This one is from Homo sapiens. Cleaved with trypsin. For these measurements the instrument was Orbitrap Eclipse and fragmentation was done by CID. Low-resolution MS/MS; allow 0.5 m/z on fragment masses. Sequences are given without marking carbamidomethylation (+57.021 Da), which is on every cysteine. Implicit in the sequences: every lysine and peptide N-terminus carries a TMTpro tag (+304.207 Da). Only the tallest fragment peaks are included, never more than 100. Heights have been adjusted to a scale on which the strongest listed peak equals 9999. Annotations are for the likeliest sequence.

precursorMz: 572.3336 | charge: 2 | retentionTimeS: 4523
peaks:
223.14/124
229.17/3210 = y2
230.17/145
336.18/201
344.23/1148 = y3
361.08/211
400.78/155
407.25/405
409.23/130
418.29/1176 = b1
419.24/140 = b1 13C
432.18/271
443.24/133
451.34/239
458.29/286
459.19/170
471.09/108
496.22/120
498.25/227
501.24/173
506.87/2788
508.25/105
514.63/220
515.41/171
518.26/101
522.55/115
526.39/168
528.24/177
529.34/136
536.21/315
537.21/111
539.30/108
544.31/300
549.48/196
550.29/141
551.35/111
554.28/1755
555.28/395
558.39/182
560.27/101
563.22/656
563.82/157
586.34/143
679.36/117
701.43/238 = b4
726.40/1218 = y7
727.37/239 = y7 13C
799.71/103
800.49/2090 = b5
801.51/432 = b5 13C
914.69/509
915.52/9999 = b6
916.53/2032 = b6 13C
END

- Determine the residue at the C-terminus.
  That is leucine or isoleucine (L/I).

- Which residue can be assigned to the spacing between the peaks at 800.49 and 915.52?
  Between the peaks lies a gap of 115.03, matching aspartate (D), for which the residue mass is 115.03.

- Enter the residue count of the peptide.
  Number of residues: 8.

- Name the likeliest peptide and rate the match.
  IPADVDPL
Estimated confidence: 99%

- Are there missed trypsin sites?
  Zero missed sites.

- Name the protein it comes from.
  Alpha-crystallin B chain (CRYAB, P02511), residues 124 to 131.